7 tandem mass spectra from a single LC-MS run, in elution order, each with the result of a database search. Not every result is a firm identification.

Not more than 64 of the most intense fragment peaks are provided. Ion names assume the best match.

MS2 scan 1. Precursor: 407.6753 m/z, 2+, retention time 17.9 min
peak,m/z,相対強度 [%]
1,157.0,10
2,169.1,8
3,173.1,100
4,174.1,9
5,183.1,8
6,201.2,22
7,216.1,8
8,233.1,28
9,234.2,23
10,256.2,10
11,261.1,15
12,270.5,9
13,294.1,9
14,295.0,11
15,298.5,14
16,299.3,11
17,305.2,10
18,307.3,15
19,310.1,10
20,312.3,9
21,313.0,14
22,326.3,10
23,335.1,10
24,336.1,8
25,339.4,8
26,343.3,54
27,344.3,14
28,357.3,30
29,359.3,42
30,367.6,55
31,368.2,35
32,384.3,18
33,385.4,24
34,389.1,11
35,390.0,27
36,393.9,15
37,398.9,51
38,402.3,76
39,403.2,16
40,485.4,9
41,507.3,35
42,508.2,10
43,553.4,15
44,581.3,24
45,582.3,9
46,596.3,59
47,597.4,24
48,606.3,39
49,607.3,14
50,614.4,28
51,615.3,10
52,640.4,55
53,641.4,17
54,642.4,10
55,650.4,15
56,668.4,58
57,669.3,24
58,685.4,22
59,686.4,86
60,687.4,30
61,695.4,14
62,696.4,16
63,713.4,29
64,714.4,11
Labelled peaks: -
Best match: none found

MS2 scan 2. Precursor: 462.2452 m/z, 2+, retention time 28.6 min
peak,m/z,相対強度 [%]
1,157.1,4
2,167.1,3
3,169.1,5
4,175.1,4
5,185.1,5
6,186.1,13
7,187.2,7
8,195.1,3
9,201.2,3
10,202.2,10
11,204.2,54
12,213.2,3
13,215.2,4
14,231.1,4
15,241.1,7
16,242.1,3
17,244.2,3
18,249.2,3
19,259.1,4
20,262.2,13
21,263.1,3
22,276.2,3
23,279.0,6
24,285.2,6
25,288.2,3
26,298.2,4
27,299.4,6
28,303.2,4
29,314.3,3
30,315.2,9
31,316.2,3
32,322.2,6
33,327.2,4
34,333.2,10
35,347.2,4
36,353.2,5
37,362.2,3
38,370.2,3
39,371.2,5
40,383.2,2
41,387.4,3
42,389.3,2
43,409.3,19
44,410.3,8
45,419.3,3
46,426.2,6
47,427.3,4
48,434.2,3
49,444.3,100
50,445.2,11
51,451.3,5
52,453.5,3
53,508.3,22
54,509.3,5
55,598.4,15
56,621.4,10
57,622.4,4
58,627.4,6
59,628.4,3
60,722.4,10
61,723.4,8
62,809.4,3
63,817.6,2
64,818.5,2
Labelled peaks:
262.2,y2 +DK
409.3,y3 +F
508.3,y4 +V
621.4,y5 +I
722.4,y6 +T
202.2,b2 +SN
303.2,b3 +T
244.2,y2-H2O
185.1,b2-NH3
285.2,b3-H2O
509.3,y4 13C
622.4,y5 13C
Best match: SNTIVFDK (0.80); alternatively anything else (0.20)

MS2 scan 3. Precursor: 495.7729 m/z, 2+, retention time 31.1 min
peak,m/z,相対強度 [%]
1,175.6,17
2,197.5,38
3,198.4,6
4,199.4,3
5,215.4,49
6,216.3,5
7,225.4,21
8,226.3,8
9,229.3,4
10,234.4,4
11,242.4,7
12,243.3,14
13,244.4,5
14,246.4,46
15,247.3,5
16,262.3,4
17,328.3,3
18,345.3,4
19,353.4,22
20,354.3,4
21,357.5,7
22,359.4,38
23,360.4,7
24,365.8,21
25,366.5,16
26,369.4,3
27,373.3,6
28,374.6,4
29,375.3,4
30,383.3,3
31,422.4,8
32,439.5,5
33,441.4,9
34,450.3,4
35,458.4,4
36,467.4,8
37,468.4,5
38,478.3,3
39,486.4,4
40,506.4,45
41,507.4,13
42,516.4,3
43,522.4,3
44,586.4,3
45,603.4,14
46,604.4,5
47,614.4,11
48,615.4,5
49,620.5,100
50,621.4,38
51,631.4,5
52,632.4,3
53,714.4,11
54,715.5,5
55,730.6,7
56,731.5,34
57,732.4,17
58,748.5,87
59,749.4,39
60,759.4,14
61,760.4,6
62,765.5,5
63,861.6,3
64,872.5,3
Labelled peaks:
246.4,y2 +AR
359.4,y3 +I
506.4,y4 +F
620.5,y5 +N
748.5,y6 +Q
861.6,y7 +L
243.3,b2 +EL
229.3,y2-NH3
603.4,y5-NH3
730.6,y6-H2O
225.4,b2-H2O
353.4,b3-H2O
467.4,b4-H2O
614.4,b5-H2O
215.4,a2
360.4,y3 13C
507.4,y4 13C
604.4,y5-NH3 13C
621.4,y5 13C
749.4,y6 13C
Best match: ELQNFIAR (0.98)
Theoretical neutral mass: 989.5294 Da
Matched intensity: 63%

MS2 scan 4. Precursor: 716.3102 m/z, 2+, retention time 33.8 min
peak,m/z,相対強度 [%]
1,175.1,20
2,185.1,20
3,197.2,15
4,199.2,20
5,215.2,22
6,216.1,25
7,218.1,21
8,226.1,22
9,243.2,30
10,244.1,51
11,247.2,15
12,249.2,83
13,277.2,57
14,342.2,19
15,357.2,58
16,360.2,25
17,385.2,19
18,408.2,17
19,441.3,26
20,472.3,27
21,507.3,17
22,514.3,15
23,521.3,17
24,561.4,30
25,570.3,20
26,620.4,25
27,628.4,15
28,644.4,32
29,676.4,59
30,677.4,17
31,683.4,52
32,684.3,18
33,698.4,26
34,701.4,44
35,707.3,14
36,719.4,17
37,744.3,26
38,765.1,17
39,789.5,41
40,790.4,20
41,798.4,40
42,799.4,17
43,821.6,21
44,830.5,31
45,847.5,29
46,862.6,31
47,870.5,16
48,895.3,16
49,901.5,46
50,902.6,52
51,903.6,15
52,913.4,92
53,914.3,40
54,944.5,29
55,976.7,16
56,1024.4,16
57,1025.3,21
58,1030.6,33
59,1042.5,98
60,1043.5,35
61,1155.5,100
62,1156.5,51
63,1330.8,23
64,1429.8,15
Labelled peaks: -
Best match: no confident match

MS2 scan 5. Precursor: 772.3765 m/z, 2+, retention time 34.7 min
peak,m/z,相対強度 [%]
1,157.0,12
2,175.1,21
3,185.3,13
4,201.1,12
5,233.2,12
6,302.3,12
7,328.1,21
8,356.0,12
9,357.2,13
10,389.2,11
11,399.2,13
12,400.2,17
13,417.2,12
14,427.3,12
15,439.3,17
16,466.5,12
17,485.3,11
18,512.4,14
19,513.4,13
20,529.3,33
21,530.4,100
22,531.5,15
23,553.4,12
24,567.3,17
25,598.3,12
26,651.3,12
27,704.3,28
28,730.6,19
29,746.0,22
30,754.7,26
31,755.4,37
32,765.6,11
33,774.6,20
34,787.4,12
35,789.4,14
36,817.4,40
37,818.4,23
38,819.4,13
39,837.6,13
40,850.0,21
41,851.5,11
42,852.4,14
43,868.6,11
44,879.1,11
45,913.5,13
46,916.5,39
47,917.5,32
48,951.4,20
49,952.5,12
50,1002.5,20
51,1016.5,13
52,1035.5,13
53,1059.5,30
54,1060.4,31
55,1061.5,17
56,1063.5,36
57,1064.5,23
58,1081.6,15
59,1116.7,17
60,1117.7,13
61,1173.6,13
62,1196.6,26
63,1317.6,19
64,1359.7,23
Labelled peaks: -
Best match: no peptide assigned

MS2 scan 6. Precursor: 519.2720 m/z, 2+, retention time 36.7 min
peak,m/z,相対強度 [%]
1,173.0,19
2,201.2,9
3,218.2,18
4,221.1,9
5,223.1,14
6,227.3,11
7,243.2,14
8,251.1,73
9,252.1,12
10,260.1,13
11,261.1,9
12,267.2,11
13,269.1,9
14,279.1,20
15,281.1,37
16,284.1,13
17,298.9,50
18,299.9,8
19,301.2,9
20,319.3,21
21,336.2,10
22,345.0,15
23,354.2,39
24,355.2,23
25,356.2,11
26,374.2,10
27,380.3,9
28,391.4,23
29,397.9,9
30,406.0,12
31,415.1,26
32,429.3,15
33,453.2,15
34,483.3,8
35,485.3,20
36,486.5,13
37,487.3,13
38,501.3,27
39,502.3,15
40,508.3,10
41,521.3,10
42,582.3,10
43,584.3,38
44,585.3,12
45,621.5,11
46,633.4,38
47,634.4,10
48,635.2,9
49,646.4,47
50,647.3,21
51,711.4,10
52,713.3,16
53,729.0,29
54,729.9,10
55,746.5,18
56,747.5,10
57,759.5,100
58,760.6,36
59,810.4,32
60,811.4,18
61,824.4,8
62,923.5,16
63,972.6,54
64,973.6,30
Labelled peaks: -
Best match: none found

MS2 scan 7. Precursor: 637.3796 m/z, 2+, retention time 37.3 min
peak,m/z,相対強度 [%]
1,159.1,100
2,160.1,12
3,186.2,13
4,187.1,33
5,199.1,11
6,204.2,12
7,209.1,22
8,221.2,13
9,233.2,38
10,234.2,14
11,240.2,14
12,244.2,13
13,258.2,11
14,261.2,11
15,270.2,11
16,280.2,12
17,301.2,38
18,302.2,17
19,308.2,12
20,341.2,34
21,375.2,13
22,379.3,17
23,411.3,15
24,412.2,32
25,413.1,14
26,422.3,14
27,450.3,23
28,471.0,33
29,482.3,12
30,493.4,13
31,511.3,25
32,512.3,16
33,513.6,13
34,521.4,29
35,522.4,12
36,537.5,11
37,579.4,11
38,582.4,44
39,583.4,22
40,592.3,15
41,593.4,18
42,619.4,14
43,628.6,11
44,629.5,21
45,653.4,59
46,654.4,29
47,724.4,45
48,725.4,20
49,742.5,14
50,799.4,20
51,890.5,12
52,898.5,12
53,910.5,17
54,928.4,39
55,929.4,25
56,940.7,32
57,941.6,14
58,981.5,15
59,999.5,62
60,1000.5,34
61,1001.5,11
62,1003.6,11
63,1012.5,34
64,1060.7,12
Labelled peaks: -
Best match: no peptide assigned

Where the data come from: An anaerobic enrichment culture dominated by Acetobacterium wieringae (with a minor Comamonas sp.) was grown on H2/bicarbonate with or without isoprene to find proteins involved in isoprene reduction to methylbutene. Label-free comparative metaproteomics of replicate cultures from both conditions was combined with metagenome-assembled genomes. Experimental condition: organism: enrichment culture (Acetobacterium wieringae and Comamonas sp.); material: cells; medium: H2/bicarbonate minimal medium; treatment: isoprene; time: 10 days. For digestion, trypsin was used. Acquisition details: instrument Orbitrap Fusion Lumos, fragmentation HCD. Fragment masses are of low resolution, good to about 0.5 m/z.